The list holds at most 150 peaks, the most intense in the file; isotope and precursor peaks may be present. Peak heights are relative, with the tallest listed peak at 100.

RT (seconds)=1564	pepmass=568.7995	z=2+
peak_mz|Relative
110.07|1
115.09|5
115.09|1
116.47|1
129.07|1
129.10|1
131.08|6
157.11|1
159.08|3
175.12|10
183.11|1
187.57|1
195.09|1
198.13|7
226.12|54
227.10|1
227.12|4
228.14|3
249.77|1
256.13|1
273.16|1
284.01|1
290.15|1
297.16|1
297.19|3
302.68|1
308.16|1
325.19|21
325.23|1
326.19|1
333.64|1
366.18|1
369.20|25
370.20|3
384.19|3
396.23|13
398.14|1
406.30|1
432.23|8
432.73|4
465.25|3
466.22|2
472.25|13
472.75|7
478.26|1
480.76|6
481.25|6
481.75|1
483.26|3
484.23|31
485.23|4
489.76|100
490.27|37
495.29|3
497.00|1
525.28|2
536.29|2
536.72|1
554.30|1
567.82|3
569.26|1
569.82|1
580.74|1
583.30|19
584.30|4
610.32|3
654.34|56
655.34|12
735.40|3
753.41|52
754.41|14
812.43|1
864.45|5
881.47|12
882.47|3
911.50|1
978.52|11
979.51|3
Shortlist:
1) SAPQVAVN(deam)GHR: high, 99%
Modified residues: deamidation on N8; Formula: C47H77N17O16; Monoisotopic mass: 1135.5734 Da; Bond coverage: 9 of 10; Taxon: Homo sapiens; Neutral mass: 1135.584 Da
Identified fragments:
imm H: 110.07
a2: 131.08
y1-H2O: 157.11
b2: 159.08
y1: 175.12
int. GH: 195.09
int. PQ-CO: 198.13
int. PQ: 226.12
int. PQ isotope: 227.12
a3: 228.14
b3: 256.13
int. PQV: 325.19
int. PQV isotope: 326.19
b4-H2O: 366.18
y3: 369.20
b4: 384.19
int. APQV: 396.23
y8-NH3++: 432.73
b5-H2O: 465.25
y9-NH3++: 481.25
y9-NH3++ isotope: 481.75
b5: 483.26
y4: 484.23
y4 isotope: 485.23
y9++: 489.76
y9++ isotope: 490.27
int. PQVAV: 495.29
y10++: 525.28
b6: 554.30
y5: 583.30
y5 isotope: 584.30
int. PQVAVN(deam): 610.32
y6: 654.34
y6 isotope: 655.34
y7: 753.41
y7 isotope: 754.41
y8-NH3: 864.45
y8: 881.47
y8 isotope: 882.47
y9: 978.52

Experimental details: Material from Homo sapiens was analysed. Peptide fragmentation: HCD.